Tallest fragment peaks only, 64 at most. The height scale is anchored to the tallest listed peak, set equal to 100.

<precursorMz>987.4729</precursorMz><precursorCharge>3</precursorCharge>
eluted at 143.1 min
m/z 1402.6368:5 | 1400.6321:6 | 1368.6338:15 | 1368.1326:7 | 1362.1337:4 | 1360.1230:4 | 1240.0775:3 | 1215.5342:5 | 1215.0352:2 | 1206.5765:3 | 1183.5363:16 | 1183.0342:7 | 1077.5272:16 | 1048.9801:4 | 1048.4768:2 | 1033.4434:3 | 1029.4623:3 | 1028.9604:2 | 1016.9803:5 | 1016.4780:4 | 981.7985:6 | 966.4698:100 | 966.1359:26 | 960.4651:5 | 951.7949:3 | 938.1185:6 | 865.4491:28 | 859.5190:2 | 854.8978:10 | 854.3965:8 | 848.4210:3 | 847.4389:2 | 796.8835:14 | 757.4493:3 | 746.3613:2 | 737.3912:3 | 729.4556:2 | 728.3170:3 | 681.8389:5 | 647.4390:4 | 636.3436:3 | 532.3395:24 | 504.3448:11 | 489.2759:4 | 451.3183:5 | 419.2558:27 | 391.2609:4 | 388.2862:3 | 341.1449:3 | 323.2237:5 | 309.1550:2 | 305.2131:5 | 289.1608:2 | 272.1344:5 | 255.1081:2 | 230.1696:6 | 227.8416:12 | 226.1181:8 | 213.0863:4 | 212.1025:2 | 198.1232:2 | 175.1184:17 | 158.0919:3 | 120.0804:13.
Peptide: [+304.2071]-NIPQM[+15.9949]SFDDTEREPDQTFSLNR
Estimated confidence: secure
Not ruled out: -
PTMs: a TMTpro tag on the N-terminus and oxidation on M5; Monoisotopic mass: 2959.3943 Da; Precursor error: +0.9 ppm; Share of listed intensity explained: 62%; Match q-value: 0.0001; Protein: PITH domain-containing protein 1 (PITHD1, Q9GZP4); Position in protein: 110-131; Species: Homo sapiens; Order not shown by the fragments: P3-Q4, S6-D8, P14-D15, S19-L20
Peak identities:
imm(F): 120.0804
y1-NH3: 158.0919
y1: 175.1184
internal-PQ-CO: 198.1232
internal-PD: 213.0863
internal-PQ: 226.1181
y2-NH3: 272.1344
y2: 289.1608
cleaved tag: 305.2131
internal-PDQ: 341.1449
a1: 391.2609
b1: 419.2558
y4: 489.2759
a2: 504.3448
b2: 532.3395
y5: 636.3436
y11^2: 681.8389
a4: 729.4556
y6: 737.3912
y12^2: 746.3613
b4: 757.4493
y13^2: 796.8835
y7-H2O: 847.4389
y7-NH3: 848.4210
y14^2: 854.3965
y14^2 13C: 854.8978
y7: 865.4491
precursor-CH4SO^3: 966.1359
precursor-NH3^3: 981.7985
y17^2: 1028.9604
y17^2 13C: 1029.4623
b15^2: 1048.4768
b15^2 13C: 1048.9801
y9: 1077.5272
y20-CH4SO^2: 1183.0342
y20-CH4SO^2 13C: 1183.5363
y10: 1206.5765
y20^2: 1215.0352
y20^2 13C: 1215.5342
b9: 1368.6338

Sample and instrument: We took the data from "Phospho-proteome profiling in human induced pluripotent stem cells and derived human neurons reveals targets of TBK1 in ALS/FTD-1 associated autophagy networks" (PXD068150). Taxon: Homo sapiens. Experimental condition: method: TMTpro 18-plex, Orbitrap HCD MS2. Protein cleavage by trypsin. How were the ions fragmented? By HCD.